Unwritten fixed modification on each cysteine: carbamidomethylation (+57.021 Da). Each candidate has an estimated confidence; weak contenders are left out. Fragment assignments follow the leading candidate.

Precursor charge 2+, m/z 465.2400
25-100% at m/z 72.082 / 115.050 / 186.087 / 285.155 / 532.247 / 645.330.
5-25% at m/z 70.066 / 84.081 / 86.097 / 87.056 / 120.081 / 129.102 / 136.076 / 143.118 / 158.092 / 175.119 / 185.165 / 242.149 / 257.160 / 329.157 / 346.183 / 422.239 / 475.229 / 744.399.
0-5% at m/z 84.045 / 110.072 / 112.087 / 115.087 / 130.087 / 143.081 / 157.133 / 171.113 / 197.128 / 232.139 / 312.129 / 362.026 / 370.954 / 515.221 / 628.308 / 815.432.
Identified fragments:
y1: 175.12
y2: 232.14
y3: 346.18
y4: 475.23
y5: 532.25
y6: 645.33
y7: 744.40
y8: 815.43
b1: 115.05
b2: 186.09
b3: 285.16
y3-17: 329.16
y5-17: 515.22
y6-17: 628.31
a1: 87.06
a2: 158.09
a3: 257.16
int. AV-28: 143.12
int. AV: 171.11
immonium V: 72.08
immonium E-18: 84.05
immonium L/I: 86.10
immonium R-17: 112.09
Proposed sequence: (carb)-AAVLGENGR [0.90]
PTMs: carbamylation on the N-terminus
Precursor neutral mass: 928.465 Da
Stretches of unproven order: none

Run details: The biological source of the sample is Homo sapiens. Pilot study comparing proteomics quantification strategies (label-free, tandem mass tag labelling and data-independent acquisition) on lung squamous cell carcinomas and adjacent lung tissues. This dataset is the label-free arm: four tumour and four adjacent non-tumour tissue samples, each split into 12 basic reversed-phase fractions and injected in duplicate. The sample: material: lung tissue; clinical group: lung squamous cell carcinoma tumor; method: label-free LC-MS/MS, Q Exactive, basic reversed-phase fractionation; fraction: bRPLC fraction 11. enzyme=trypsin. MS/MS fragmentation: HCD.